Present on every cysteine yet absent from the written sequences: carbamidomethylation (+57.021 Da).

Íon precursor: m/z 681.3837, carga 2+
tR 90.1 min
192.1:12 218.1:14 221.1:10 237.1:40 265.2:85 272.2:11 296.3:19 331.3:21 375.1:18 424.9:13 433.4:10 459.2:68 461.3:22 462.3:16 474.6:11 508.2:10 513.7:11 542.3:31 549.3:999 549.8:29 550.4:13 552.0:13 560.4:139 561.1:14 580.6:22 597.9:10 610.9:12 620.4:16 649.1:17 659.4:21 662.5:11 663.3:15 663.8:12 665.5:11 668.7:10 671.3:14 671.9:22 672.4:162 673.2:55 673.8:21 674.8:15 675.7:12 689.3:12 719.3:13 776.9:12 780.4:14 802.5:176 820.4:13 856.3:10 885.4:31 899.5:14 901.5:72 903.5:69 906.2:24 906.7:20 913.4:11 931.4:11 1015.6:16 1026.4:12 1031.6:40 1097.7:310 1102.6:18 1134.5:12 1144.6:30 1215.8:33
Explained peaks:
549.3,y10++
1097.7,y10
802.5,y7
672.4,prec-H2O++
560.4,b5 or y5
265.2,b2
901.5,y8
903.5,b8
459.2,y4
1031.6,b9
237.1,a2
1215.8,b11
885.4,b8-H2O
542.3,b5-H2O
1144.6,b10
461.3,b4
331.3,y3
Peptide call: YTPVVELTQLAK
Confidence in the match: 99%
Elemental formula: C63H104N14O19
Theoretical neutral mass: 1360.7602 Da
Explained intensity: 76%
Protein: S-formylglutathione hydrolase (AB1Y20_017580, A0AB34JN16)
Residues: 737-748
Residues whose order the peaks leave open: Y1-T2, P3-V4, E6-T8

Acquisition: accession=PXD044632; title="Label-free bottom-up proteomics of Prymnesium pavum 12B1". Species: Prymnesium parvum. Recorded for this sample: strain: 12B1; material: lyophilized cell pellet; extract: tryptic peptides (urea/SDS lysate). Proteins were cut into peptides with trypsin. Recorded with CID fragmentation (instrument: Orbitrap Fusion). MS2 resolution: low (0.5 m/z tolerance).